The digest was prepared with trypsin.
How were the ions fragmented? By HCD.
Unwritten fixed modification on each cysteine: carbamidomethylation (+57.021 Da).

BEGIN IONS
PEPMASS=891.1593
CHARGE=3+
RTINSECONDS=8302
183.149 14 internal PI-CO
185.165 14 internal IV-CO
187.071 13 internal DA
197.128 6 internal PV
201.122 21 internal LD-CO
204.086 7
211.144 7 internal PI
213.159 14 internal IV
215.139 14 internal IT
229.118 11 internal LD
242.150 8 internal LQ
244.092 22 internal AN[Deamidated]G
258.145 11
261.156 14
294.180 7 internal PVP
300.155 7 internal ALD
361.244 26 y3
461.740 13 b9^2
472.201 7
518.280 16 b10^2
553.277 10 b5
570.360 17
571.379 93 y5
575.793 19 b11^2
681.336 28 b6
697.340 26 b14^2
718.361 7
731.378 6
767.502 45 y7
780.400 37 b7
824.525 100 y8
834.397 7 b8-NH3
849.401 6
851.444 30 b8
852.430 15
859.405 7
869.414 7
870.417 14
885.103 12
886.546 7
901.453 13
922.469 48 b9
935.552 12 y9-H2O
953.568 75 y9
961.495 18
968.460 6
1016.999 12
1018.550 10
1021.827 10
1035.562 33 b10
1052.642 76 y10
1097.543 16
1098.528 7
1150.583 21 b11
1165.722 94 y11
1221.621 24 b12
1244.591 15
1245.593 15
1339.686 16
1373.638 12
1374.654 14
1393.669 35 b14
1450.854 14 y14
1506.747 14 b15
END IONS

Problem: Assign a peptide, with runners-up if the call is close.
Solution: STHNLQVAALDAN[Deamidated]GIIVEGPVPITIK (confidence 0.99)

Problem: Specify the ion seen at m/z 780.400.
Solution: That's b7 at m/z 780.400, in other words the first 7 residues (STHNLQV), charge 1+.

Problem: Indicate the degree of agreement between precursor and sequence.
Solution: m/z calculated: 891.1604. Resulting error: -1.2 ppm.

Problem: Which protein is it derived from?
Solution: Cadherin-17 (CDH17, Q12864), residues 90 to 115.

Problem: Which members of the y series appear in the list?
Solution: y3, y5, y7, y8, y9, y10, y11 and y14.